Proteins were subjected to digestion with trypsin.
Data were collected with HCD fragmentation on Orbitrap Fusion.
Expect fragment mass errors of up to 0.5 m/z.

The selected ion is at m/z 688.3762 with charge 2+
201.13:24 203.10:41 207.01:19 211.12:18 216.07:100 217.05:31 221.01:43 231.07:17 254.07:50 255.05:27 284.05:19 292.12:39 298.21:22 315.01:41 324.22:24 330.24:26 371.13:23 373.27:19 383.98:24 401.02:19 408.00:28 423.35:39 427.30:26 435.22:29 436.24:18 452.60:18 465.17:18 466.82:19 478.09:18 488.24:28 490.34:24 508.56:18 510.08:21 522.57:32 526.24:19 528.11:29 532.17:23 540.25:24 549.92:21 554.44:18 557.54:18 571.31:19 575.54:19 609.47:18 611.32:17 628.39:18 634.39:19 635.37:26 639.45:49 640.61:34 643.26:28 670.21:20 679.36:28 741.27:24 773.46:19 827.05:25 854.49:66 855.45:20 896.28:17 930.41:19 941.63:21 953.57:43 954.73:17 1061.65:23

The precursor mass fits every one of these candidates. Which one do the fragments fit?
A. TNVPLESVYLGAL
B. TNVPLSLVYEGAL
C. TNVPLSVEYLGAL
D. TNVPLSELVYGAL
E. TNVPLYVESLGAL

Selected: D, TNVPLSELVYGAL. The counts of b and y ions that match are 7 for A, 4 for B, 5 for C, 10 for D and 5 for E.

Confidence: 95%
Annotated peaks: b2 at 216.07 | b8 at 854.49 | b9 at 953.57 | y2 at 203.10 | y4 at 423.35 | precursor-H2O++ at 679.36 | y6 at 635.37 | y10 at 1061.65 | b3-NH3 at 298.21 | b8 isotope at 855.45 | b9 isotope at 954.73